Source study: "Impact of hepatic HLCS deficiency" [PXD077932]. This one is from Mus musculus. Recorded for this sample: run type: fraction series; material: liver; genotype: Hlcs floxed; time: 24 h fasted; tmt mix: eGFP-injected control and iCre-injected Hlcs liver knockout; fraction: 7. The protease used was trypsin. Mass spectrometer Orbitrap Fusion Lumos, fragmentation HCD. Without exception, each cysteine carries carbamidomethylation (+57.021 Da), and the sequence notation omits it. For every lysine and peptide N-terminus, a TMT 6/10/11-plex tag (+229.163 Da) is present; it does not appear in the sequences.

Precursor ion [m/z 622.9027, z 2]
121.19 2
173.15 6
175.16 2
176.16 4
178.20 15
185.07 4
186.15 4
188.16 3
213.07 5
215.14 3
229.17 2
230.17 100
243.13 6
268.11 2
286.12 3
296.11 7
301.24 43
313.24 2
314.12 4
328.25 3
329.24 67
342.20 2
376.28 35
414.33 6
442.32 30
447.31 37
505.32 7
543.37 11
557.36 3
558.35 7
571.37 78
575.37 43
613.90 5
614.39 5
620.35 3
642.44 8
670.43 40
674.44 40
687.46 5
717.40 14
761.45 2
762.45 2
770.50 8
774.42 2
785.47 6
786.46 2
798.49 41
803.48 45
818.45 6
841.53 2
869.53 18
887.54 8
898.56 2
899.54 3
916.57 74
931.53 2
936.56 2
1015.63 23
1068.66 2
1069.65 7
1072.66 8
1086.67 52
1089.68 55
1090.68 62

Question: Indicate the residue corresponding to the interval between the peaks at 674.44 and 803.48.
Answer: The spacing of 129.04 matches glutamate (E), whose residue mass is 129.04.

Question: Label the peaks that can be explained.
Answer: [(215.14, "IE-CO internal"), (230.17, "cleaved tag"), (243.13, "IE internal"), (301.24, "a1"), (329.24, "b1"), (342.20, "IEV internal"), (376.28, "y1"), (414.33, "a2"), (442.32, "b2"), (447.31, "y2"), (543.37, "a3"), (557.36, "y3-H2O"), (558.35, "y3-NH3"), (571.37, "b3"), (575.37, "y3"), (613.90, "parent-H2O²⁺"), (614.39, "parent-NH3²⁺"), (642.44, "a4"), (670.43, "b4"), (674.44, "y4"), (770.50, "a5"), (785.47, "y5-H2O"), (786.46, "y5-NH3"), (798.49, "b5"), (803.48, "y5"), (841.53, "a6"), (869.53, "b6"), (898.56, "y6-H2O"), (899.54, "y6-NH3"), (916.57, "y6")]

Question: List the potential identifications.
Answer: VIEVQAK
Estimated probability: 0.99

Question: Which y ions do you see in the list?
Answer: y1, y2, y3, y4, y5 and y6.